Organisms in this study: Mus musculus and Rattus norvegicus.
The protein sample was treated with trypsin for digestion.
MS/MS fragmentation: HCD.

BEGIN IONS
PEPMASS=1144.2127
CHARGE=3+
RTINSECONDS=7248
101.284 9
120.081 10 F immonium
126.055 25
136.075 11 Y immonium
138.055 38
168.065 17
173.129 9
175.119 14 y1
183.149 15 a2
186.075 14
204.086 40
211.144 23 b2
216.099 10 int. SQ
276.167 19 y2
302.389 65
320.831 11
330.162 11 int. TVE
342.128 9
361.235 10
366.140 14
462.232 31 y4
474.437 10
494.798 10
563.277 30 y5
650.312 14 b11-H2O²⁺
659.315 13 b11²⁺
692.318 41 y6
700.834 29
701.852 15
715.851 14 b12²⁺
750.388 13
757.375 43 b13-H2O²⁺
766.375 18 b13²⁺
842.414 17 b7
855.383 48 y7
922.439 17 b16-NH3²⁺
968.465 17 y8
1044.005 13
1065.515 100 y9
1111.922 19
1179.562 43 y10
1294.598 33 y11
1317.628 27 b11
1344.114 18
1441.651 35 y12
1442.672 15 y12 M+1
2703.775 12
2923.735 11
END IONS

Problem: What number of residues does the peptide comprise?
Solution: Peptide length = 29 residues.

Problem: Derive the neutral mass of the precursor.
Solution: 3429.616 Da, from (m/z − 1.00728) × 3.

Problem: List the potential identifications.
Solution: LPLMYSHPYSQITVETEFDNPIYETGETR, 99%